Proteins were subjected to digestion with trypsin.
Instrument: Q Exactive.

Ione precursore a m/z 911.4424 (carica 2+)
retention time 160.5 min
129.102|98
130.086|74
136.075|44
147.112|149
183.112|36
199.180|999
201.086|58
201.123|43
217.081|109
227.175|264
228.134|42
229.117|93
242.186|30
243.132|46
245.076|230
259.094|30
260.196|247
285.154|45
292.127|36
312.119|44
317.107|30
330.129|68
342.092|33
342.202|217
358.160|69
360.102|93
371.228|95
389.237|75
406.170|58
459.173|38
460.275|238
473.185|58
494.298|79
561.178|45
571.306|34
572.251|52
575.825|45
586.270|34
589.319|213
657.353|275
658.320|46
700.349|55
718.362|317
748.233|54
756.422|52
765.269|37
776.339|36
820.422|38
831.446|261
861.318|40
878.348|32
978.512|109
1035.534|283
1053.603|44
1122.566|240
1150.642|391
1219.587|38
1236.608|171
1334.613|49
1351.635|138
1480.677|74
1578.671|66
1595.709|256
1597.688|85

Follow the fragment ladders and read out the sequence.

Taking the precursor at m/z 911.4424 with its charge of 2+, we get a neutral mass of 1820.870 Da.

Start at 19.018 (water plus a proton) and follow the y series from the C-terminus:
y1 147.112: +128.094 = K
y2 260.196: +113.084 = L/I
y3 389.237: +129.041 = E
y4 460.275: +71.038 = A
y5 589.319: +129.044 = E
y6 718.362: +129.043 = E
y7 831.446: +113.084 = L/I
y8 978.512: +147.066 = F
y9 1035.534: +57.022 = G
y10 1122.566: +87.032 = S
y11 1236.608: +114.042 = N
y12 1351.635: +115.027 = D
y13 1480.677: +129.042 = E
y14 1595.709: +115.032 = D
Delta (MH+ - last y): 226.17 = maybe L/I + L/I

From a start of one proton (1.007), the b ions read from the N-terminal end:
b2 227.175: +226.168 = maybe L/I + L/I
b3 342.202: +115.027 = D
b5 586.270: +244.068 = perhaps D + E (order unknown)

Sequence with mass gaps: [226.168 Da]DEDNSGFLEEAELK. Each L may be isoleucine.

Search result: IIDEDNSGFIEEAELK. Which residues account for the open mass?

226.168 Da is II, whose residues add up to 226.168.
The whole peptide comes to 1820.868 Da, against 1820.870 measured.

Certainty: near certain
Labelled peaks:
- 147.112: y1
- 260.196: y2
- 389.237: y3
- 460.275: y4
- 589.319: y5
- 718.362: y6
- 831.446: y7
- 978.512: y8
- 1035.534: y9
- 1122.566: y10
- 1236.608: y11
- 1351.635: y12
- 1480.677: y13
- 1595.709: y14
- 227.175: b2
- 342.202: b3
- 586.270: b5
- 129.102: y1-H2O
- 130.086: y1-NH3
- 242.186: y2-H2O
- 371.228: y3-H2O
- 571.306: y5-H2O
- 700.349: y6-H2O
- 1219.587: y11-NH3
- 1334.613: y12-NH3
- 1578.671: y14-NH3
- 199.180: a2
- 201.086: int. EA
- 201.123: int. ID-CO
- 217.081: int. DE-CO
- 229.117: int. ID
- 243.132: int. IE
- 245.076: int. DE
- 259.094: int. EE
- 292.127: int. SGF
- 312.119: int. EEA-H2O
- 317.107: int. DNS
- 330.129: int. EEA
- 342.092: int. DED-H2O
- 358.160: int. IDE
- 360.102: int. DED
- 406.170: int. NSGF
- 459.173: int. EEAE
- 473.185: int. IDED